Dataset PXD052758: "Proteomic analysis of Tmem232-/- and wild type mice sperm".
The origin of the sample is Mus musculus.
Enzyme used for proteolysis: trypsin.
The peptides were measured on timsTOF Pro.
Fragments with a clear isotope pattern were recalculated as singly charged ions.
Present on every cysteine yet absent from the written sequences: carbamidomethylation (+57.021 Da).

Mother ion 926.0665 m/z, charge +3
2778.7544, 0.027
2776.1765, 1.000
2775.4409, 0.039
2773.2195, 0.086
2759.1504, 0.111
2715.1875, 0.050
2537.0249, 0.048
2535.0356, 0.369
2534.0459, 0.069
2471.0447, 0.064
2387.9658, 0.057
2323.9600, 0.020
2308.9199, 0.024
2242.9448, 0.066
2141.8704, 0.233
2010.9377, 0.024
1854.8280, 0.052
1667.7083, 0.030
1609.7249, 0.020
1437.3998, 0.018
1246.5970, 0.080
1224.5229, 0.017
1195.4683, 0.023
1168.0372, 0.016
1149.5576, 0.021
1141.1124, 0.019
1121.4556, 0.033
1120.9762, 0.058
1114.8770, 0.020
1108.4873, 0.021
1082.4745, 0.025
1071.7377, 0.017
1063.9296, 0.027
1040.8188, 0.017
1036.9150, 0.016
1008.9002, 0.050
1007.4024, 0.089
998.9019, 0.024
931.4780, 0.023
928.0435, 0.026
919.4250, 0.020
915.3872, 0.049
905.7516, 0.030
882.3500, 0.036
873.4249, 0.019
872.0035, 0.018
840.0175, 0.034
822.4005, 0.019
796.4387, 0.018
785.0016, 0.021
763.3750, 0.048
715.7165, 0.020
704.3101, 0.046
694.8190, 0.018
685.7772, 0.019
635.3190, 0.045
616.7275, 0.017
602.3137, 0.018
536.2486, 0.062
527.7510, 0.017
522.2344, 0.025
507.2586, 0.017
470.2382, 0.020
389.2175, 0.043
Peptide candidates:
- LQFM[+15.9949]VQGCENM[+15.9949]CPSMNLFSHGTR	fairly confident, 90%
Elemental formula: C114H178N34O37S5
Theoretical neutral mass: 2775.1696 Da
Mass error: +2.9 ppm
Matched intensity: 65%
Bonds covered: 10 of 22
Matched peaks:
2778.7544, 0.027 <n/a>
2776.1765, 1.000 <parent>
2775.4409, 0.039 <n/a>
2773.2195, 0.086 <n/a>
2759.1504, 0.111 <n/a>
2715.1875, 0.050 <n/a>
2537.0249, 0.048 <n/a>
2535.0356, 0.369 <y21>
2534.0459, 0.069 <n/a>
2471.0447, 0.064 <y21-CH4SO>
2387.9658, 0.057 <y20>
2323.9600, 0.020 <y20-CH4SO>
2308.9199, 0.024 <n/a>
2242.9448, 0.066 <b19-CH4SO>
2141.8704, 0.233 <y18>
2010.9377, 0.024 <n/a>
1854.8280, 0.052 <n/a>
1667.7083, 0.030 <y14>
1609.7249, 0.020 <n/a>
1437.3998, 0.018 <n/a>
1246.5970, 0.080 <y11>
1224.5229, 0.017 <n/a>
1195.4683, 0.023 <n/a>
1168.0372, 0.016 <n/a>
1149.5576, 0.021 <y10>
1141.1124, 0.019 <n/a>
1121.4556, 0.033 <n/a>
1120.9762, 0.058 <y19^2>
1114.8770, 0.020 <n/a>
1108.4873, 0.021 <n/a>
1082.4745, 0.025 <n/a>
1071.7377, 0.017 <n/a>
1063.9296, 0.027 <n/a>
1040.8188, 0.017 <n/a>
1036.9150, 0.016 <n/a>
1008.9002, 0.050 <n/a>
1007.4024, 0.089 <y17^2>
998.9019, 0.024 <y17-NH3^2>
931.4780, 0.023 <y8>
928.0435, 0.026 <n/a>
919.4250, 0.020 <n/a>
915.3872, 0.049 <n/a>
905.7516, 0.030 <n/a>
882.3500, 0.036 <n/a>
873.4249, 0.019 <n/a>
872.0035, 0.018 <n/a>
840.0175, 0.034 <n/a>
822.4005, 0.019 <n/a>
796.4387, 0.018 <n/a>
785.0016, 0.021 <n/a>
763.3750, 0.048 <b6>
715.7165, 0.020 <n/a>
704.3101, 0.046 <n/a>
694.8190, 0.018 <y12-H2O^2>
685.7772, 0.019 <n/a>
635.3190, 0.045 <b5>
616.7275, 0.017 <n/a>
602.3137, 0.018 <n/a>
536.2486, 0.062 <b4>
527.7510, 0.017 <n/a>
522.2344, 0.025 <int(QFM[+15.9949]V)>
507.2586, 0.017 <n/a>
470.2382, 0.020 <y4>
389.2175, 0.043 <b3>